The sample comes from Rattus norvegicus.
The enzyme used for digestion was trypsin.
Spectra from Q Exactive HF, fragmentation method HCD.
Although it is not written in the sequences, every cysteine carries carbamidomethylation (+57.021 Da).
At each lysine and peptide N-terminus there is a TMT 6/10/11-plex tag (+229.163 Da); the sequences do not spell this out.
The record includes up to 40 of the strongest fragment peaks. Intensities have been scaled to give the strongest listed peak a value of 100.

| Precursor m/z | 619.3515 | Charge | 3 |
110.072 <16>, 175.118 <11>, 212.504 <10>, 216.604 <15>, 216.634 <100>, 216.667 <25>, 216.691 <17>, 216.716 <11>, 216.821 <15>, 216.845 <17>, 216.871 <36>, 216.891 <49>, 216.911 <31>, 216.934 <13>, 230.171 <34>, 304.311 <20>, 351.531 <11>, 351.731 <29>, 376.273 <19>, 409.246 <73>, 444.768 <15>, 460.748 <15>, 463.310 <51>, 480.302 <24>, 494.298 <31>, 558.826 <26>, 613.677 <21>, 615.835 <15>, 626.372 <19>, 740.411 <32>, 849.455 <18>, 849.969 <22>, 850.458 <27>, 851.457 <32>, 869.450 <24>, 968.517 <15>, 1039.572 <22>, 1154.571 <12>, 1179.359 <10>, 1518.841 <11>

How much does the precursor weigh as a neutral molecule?
1855.033 Da = 3 × (m/z − 1.00728).

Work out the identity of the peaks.
376.273 [y1 +K], 463.310 [y2 +S], 626.372 [y3 +Y], 740.411 [y4 +N], 869.450 [y5 +E], 968.517 [y6 +V], 1039.572 [y7 +A], 1154.571 [y8 +D], 351.731 [b2 2+ +KD], 409.246 [b3 2+ +D], 444.768 [b4 2+ +A], 494.298 [b5 2+ +V], 558.826 [b6 2+ +E], 615.835 [b7 2+ +N], 851.457 [y5-H2O], 613.677 [prec-NH3 3+], 230.171 [cleaved tag]

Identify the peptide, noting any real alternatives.
KDDAVENYSK (99%)

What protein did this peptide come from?
Spermatid perinuclear RNA-binding protein (Strbp, Q9JKU6), residues 66 to 75.

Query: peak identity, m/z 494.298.
Peak m/z 494.298 -> b5 2+: the first 5 residues (KDDAV), charge 2+.

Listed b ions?
b2, b3, b4, b5, b6 and b7.

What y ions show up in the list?
y1, y2, y3, y4, y5, y6, y7 and y8.